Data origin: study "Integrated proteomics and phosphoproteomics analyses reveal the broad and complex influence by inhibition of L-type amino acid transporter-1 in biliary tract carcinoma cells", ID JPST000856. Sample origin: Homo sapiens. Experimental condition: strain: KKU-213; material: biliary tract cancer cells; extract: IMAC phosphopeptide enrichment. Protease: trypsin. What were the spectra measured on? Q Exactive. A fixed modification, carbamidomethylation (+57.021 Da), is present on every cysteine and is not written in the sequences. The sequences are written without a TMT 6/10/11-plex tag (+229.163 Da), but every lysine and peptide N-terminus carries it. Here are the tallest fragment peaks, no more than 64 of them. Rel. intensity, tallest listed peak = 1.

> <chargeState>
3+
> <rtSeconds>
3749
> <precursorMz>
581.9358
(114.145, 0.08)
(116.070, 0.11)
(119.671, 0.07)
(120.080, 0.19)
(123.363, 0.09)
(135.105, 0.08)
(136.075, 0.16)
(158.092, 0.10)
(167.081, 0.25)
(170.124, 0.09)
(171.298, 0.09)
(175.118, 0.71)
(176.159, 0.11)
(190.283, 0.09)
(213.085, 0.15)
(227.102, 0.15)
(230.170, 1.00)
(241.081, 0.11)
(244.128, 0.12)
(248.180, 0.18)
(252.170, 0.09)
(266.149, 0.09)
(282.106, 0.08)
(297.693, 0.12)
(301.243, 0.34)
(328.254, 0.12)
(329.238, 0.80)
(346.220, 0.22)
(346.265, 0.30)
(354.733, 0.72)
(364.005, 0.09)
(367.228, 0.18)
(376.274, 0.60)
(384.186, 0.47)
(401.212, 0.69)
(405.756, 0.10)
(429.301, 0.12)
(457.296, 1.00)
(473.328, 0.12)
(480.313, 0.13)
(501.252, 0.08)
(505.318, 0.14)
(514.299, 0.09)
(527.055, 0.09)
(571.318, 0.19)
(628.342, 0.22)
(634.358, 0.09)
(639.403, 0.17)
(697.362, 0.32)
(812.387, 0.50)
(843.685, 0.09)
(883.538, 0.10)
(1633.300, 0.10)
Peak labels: 175.118 y1 +R, 401.212 y3 +PE, 514.299 y4 +L, 571.318 y5 +G, 628.342 y6 +G, 329.238 b1 +V, 457.296 b2 +Q, 158.092 y1-NH3, 384.186 y3-NH3, 697.362 y7-H3PO4, 812.387 y8-H3PO4, 639.403 b4-H3PO4, 301.243 a1, 429.301 a2, 213.085 internal PD, 227.102 internal PE, 230.170 cleaved tag
Likeliest peptide: VQIS[Phospho]PDS[Phospho]GGLPER [almost certain, 99%]
Formula: C65[13C]4H117N18[15N]O29P2 | Error: +0.6 ppm | Share of listed intensity explained: 56% | Backbone bonds with an ion: 7 of 12 | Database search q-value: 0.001 | Source protein: Far upstream element-binding protein 2 (KHSRP, Q92945) | Taxon: Homo sapiens | Precursor neutral mass: 1742.786 Da | Stretches of unproven order: I3-S7, P11-E12